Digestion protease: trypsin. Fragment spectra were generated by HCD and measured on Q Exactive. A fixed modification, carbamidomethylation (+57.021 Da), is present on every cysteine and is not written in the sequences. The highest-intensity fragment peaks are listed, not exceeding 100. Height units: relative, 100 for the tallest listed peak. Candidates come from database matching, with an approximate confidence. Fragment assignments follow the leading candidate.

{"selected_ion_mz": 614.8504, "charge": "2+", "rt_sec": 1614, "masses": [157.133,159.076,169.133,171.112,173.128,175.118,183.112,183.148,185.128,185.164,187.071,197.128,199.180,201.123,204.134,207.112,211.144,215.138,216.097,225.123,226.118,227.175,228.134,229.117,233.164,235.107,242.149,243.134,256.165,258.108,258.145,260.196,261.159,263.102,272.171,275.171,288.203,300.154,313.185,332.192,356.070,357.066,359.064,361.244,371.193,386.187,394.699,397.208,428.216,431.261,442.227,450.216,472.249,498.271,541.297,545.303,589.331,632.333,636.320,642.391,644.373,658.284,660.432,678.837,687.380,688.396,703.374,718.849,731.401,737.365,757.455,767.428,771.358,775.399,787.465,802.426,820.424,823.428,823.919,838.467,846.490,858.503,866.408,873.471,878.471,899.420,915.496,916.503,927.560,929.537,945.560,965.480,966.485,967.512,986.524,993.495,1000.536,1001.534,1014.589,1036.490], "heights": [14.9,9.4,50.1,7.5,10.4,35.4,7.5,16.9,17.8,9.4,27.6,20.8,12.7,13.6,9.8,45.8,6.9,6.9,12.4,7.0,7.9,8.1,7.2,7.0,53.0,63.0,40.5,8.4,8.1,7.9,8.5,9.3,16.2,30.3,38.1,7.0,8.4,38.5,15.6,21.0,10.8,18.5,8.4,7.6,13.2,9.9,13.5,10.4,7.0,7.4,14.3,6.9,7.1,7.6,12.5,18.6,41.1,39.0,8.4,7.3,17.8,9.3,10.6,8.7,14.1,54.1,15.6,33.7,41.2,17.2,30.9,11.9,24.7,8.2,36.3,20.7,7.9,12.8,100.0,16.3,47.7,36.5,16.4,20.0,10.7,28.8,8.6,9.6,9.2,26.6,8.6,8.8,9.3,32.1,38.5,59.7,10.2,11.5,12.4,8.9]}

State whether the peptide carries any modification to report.
No.

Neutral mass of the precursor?
A neutral mass of 1227.686 Da follows from (m/z − 1.00728) × 2.

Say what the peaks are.
y2	204.134
y3	275.171
y4	332.192
y5	431.261
y7	589.331
y8	688.396
y9	787.465
y10	858.503
y11	929.537
b2	187.071
b3	300.154
b4	371.193
b5	442.227
b6	541.297
y3-NH3	258.145
a2	159.076

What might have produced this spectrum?
GELAAVVGTVGAGK
Match confidence: almost certain, 99%
Likely co-fragmented peptide: AYDFVSQEIR/2 at m/z 614.30, with y1 175.118, b2 235.107, y2 288.203, y4 545.303, y5 632.333, y6 731.401, y7 878.471, y8 993.495